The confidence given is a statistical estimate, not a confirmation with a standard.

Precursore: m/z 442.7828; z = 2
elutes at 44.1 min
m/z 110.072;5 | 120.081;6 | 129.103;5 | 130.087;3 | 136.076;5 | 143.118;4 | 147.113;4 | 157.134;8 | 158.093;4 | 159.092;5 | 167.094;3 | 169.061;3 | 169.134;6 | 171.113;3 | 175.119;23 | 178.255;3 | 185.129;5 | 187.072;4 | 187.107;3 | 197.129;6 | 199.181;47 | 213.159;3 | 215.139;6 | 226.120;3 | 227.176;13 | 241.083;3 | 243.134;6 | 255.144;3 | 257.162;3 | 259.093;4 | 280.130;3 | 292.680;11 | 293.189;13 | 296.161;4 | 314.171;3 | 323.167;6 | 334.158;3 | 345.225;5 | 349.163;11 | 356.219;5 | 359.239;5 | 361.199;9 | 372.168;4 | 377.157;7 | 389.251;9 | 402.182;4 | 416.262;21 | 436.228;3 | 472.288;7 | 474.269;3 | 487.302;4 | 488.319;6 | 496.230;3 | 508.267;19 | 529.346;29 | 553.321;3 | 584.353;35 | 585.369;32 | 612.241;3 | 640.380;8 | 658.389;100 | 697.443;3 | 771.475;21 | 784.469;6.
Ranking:
#1 IIEIAAVR (very high)
Mods: none | Precursor mass error: +2.2 ppm | Explained intensity: 52% | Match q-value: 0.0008 | Order not fixed by the main ion series: A6-V7
Matched peaks: internal AV-CO 143.118 | internal IA-CO 157.134 | y1-NH3 158.093 | internal AV 171.113 | y1 175.119 | internal IA 185.129 | a2 199.181 | internal IE-CO 215.139 | b2 227.176 | internal IE 243.134 | y2-NH3 257.162 | internal EIA-H2O 296.161 | internal EIA 314.171 | y3 345.225 | b3 356.219 | y4 416.262 | y5 529.346 | y6-H2O 640.380 | y6 658.389 | y7 771.475
Probably mixed in: VSIPQIAR [z=2] - b2 187.107 | y3 359.239 | y4 487.302 | y5 584.353 | y7 784.469

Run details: Material from Moorella thermoacetica ATCC 39073 was analysed. Experimental condition: strain: ATCC 39073. Protein cleavage by trypsin. The measurements used Orbitrap Fusion Lumos as the mass spectrometer and HCD for fragmentation.